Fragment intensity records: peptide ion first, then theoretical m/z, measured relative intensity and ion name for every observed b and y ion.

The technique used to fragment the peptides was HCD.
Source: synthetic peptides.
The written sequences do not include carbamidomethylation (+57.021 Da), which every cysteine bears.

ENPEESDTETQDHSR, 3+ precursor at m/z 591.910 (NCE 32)
175.119 : 5% = y1; 200.109 : 6% = y3^2; 244.093 : 21% = b2
262.151 : 13% = y2; 321.651 : 4% = y5^2; 372.175 : 15% = y6^2
399.210 : 29% = y3; 436.696 : 2% = y7^2; 487.220 : 18% = y8^2
514.237 : 25% = y4; 544.734 : 13% = y9^2; 588.250 : 36% = y10^2
642.295 : 19% = y5; 652.771 : 41% = y11^2; 717.292 : 32% = y12^2
743.343 : 32% = y6; 765.819 : 100% = y13^2; 872.386 : 18% = y7
973.433 : 15% = y8; 1088.460 : 8% = y9; 1175.492 : 13% = y10
1304.535 : 15% = y11; 1433.578 : 4% = y12

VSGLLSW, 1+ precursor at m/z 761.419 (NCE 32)
187.108 : 19% = b2; 205.097 : 56% = y1; 244.129 : 75% = b3
292.129 : 76% = y2; 357.213 : 100% = b4; 405.213 : 21% = y3
470.297 : 35% = b5; 557.329 : 14% = b6; 662.351 : 2% = y6

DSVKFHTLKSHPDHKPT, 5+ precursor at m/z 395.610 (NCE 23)
120.066 : 6% = y1; 203.066 : 24% = b2; 217.118 : 29% = y2
241.640 : 18% = y4^2; 345.213 : 12% = y3; 347.680 : 100% = y6^2
357.682 : 18% = b6^2; 387.212 : 29% = y10^3; 408.206 : 18% = b7^2
420.895 : 53% = y11^3; 427.563 : 24% = b11^3; 464.748 : 29% = b8^2
466.581 : 18% = y12^3; 482.272 : 12% = y4; 498.256 : 18% = b13^3
515.604 : 29% = y13^3; 523.773 : 12% = y9^2; 558.302 : 35% = y14^3
580.315 : 6% = y10^2; 586.641 : 6% = b15^3; 591.325 : 6% = y15^3

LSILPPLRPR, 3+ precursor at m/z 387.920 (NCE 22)
201.123 : 14% = b2; 314.207 : 2% = b3; 319.708 : 1% = y5^2
368.235 : 57% = y6^2; 424.777 : 36% = y7^2; 481.319 : 64% = y8^2
524.835 : 100% = y9^2; 638.410 : 2% = y5; 735.462 : 4% = y6

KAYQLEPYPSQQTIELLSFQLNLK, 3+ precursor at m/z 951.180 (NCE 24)
147.113 : 14% = y1; 260.197 : 11% = y2; 374.240 : 27% = y3
487.324 : 24% = y4; 491.261 : 5% = b4; 604.345 : 22% = b5
615.382 : 22% = y5; 653.327 : 3% = b11^2; 717.357 : 11% = b12^2
733.388 : 51% = b6; 762.451 : 46% = y6; 767.880 : 30% = b13^2
824.422 : 14% = b14^2; 849.483 : 100% = y7; 888.944 : 32% = b15^2
930.017 : 19% = y16^2; 945.486 : 49% = b16^2; 962.567 : 57% = y8
993.504 : 57% = b8; 1002.028 : 16% = b17^2; 1045.544 : 14% = b18^2
1060.075 : 11% = y18^2; 1075.651 : 27% = y9; 1177.589 : 8% = b10
1204.694 : 49% = y10; 1239.649 : 3% = b21^2; 1305.647 : 11% = b11
1317.778 : 16% = y11; 1353.213 : 3% = b23^2; 1418.825 : 11% = y12
1433.706 : 5% = b12; 1534.754 : 3% = b13; 1546.884 : 3% = y13

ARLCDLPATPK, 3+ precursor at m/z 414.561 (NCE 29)
147.113 : 10% = y1; 228.146 : 6% = b2; 244.166 : 37% = y2
251.134 : 1% = b4^2; 257.155 : 27% = y5^2; 308.647 : 5% = b5^2
341.230 : 5% = b3; 345.213 : 11% = y3; 416.250 : 7% = y4
501.260 : 6% = b4; 513.303 : 55% = y5; 616.287 : 100% = b5
729.371 : 9% = b6

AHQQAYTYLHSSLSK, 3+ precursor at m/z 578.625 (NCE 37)
147.113 : 30% = y1; 209.103 : 100% = b2; 234.145 : 26% = y2
329.680 : 17% = y6^2; 337.162 : 23% = b3; 347.229 : 3% = y3
434.261 : 14% = y4; 465.220 : 24% = b4; 521.293 : 35% = y5
536.258 : 31% = b5; 658.352 : 41% = y6; 699.321 : 10% = b6
771.436 : 21% = y7; 800.369 : 4% = b7; 934.499 : 16% = y8
963.432 : 10% = b8; 1035.547 : 14% = y9; 1198.610 : 6% = y10
1269.647 : 4% = y11; 1387.639 : 3% = b12

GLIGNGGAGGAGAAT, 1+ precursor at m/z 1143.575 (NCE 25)
319.161 : 2% = y4; 390.198 : 3% = y5; 447.220 : 6% = y6
504.241 : 28% = y7; 569.304 : 3% = b7; 575.278 : 25% = y8
632.300 : 22% = y9; 640.341 : 18% = b8; 689.321 : 53% = y10
697.363 : 15% = b9; 754.384 : 13% = b10; 803.364 : 18% = y11
825.421 : 48% = b11; 860.386 : 74% = y12; 882.443 : 21% = b12
953.480 : 73% = b13; 973.470 : 38% = y13; 1024.517 : 100% = b14